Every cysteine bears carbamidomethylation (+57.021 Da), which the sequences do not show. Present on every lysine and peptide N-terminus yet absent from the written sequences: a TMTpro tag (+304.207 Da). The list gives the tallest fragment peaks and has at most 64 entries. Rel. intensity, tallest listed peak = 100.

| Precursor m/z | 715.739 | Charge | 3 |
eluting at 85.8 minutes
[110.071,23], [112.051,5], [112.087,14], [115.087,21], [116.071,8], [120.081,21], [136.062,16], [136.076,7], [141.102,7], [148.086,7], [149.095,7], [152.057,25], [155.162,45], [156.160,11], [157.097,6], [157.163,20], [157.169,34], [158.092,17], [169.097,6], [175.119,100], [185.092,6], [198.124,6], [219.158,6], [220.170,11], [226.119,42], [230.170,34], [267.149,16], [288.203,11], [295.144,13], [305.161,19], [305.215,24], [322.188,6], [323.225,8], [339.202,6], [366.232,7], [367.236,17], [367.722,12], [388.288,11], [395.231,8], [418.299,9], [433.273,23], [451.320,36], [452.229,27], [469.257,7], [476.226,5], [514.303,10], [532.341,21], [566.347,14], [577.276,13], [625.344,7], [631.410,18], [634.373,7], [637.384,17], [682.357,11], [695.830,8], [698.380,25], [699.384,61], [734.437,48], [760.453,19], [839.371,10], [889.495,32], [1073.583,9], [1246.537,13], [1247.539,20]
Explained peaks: 451.320: y1 | 566.347: y2 | 637.384: y3 | 734.437: y4 | 367.722: y4++ | 433.273: b1 | 532.341: b2 | 631.410: b3 | 760.453: b4 | 889.495: b5 | 1073.583: b7 | 339.202: internal-PQL | 305.215: cleaved tag
Call: QVVEEPSPQLPADK (high, 99%)
Mods: only the fixed ones
Chemical formula: C83[13C]14H159N19[15N]4O30
Matched intensity: 25%
Backbone bonds with an ion: 10 of 13
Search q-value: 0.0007
Species: Homo sapiens
Precursor neutral mass: 2144.195 Da

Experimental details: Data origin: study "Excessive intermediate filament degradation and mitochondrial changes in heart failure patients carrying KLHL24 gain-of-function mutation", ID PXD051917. Sample from Homo sapiens. Digestion was done with trypsin. Which instrument and fragmentation? Orbitrap Exploris 480 and HCD.